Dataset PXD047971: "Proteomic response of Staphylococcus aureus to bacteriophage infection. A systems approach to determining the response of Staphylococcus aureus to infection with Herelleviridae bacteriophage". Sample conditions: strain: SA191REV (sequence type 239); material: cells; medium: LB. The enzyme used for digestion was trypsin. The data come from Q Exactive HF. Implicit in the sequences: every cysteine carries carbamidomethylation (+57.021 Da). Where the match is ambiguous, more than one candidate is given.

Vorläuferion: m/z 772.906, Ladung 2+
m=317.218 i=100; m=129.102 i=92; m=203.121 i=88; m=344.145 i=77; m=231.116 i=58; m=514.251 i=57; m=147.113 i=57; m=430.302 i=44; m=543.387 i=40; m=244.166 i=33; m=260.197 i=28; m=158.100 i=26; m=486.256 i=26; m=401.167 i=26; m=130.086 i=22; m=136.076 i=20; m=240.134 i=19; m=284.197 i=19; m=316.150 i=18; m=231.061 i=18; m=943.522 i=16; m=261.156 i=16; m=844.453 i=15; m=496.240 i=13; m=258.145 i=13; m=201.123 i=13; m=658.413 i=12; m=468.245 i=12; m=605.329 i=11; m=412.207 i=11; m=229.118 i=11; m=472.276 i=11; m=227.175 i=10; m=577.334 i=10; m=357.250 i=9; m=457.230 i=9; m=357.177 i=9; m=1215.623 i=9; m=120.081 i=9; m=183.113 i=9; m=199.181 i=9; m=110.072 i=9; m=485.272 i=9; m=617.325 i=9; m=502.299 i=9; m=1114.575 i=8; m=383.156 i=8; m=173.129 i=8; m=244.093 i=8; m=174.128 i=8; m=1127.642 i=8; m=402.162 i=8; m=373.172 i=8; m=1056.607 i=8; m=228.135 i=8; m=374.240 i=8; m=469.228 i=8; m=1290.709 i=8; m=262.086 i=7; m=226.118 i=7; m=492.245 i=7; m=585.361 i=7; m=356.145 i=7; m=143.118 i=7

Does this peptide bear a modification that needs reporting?
No, nothing to report.

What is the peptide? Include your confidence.
1) MVVTGDQTQIDLPK, 0.99

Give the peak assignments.
- y1-H2O+, 129.102
- y1-NH3+, 130.086
- y1+, 147.113
- a2+, 203.121
- b2+, 231.116
- internal-VTG-H2O, 240.134
- y2+, 244.166
- internal-VTG, 258.145
- internal-QID, 357.177
- y3+, 357.250
- internal-VTGD, 373.172
- internal-TGDQ, 402.162
- y4+, 472.276
- y5+, 585.361
- y10+, 1114.575
- y11+, 1215.623

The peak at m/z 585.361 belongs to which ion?
Peak m/z 585.361 -> y5+: the last 5 residues (IDLPK), charge 1+.

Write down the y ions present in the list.
y1, y2, y3, y4, y5, y10 and y11.

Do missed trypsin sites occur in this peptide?
None were missed.